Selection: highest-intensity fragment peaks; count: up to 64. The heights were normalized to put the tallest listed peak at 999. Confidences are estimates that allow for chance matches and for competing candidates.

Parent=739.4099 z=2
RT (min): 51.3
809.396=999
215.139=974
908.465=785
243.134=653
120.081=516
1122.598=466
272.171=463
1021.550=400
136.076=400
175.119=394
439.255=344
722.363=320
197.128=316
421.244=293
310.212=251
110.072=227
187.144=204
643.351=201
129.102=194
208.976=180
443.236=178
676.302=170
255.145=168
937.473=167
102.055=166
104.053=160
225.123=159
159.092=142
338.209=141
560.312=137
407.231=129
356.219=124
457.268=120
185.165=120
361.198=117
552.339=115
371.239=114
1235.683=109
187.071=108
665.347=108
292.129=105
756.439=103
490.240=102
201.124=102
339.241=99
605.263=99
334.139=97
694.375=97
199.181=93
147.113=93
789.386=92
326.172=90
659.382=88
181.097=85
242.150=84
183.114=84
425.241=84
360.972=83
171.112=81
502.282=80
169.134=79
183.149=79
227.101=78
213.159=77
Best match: ELLTLVSGYMVPR (confidence 99%)
PTMs: none
Share of listed intensity explained: 62%
Cleavages seen: 11 of 12
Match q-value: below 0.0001
Neutral mass: 1476.805 Da
Residues the ladder does not order: E1-L2
Identified fragments: 175.119 = y1, 272.171 = y2, 371.239 = y3, 502.282 = y4, 665.347 = y5, 722.363 = y6, 809.396 = y7, 908.465 = y8, 1021.550 = y9, 1122.598 = y10, 1235.683 = y11, 243.134 = b2, 356.219 = b3, 457.268 = b4, 255.145 = y2-NH3, 225.123 = b2-H2O, 338.209 = b3-H2O, 439.255 = b4-H2O, 552.339 = b5-H2O, 102.055 = a1, 215.139 = a2, 169.134 = internal VP-CO, 185.165 = internal LV-CO, 197.128 = internal VP, 213.159 = internal LV, 104.053 = M immonium, 136.076 = Y immonium

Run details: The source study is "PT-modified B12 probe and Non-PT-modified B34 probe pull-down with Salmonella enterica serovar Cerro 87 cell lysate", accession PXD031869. The sample under study is from Salmonella enterica subsp. enterica serovar Cerro. The sample: strain: Cerro 87; material: cell lysate pull-down; medium: LB; treatment: PT-modified DNA probe B12 pull-down. Digest: trypsin. MS used: Q Exactive.